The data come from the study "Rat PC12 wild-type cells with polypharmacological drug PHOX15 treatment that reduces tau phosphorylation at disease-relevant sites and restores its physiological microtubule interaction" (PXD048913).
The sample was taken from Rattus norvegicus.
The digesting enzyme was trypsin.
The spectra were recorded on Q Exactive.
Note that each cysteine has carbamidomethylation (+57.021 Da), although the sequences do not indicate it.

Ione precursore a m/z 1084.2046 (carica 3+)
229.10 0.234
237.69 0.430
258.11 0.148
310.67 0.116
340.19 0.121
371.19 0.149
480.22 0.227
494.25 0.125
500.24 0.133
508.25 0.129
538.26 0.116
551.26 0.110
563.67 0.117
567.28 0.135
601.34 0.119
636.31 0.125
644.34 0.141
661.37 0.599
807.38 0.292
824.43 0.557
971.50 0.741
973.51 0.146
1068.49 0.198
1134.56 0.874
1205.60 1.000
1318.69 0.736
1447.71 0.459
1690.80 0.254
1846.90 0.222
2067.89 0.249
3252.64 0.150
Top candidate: [+43.0058]-EGIHAQQKEPMIGVNQELAYFYPELFR
Posterior probability: 0.30
Peaks accounted for: 229.10 (internal PM); 258.11 (internal QE); 340.19 (internal PEL); 371.19 (internal QEL); 480.22 (b4); 551.26 (b5); 644.34 (y5-NH3); 661.37 (y5); 807.38 (b7); 824.43 (y6); 971.50 (y7); 1134.56 (y8); 1205.60 (y9); 1318.69 (y10); 1447.71 (y11)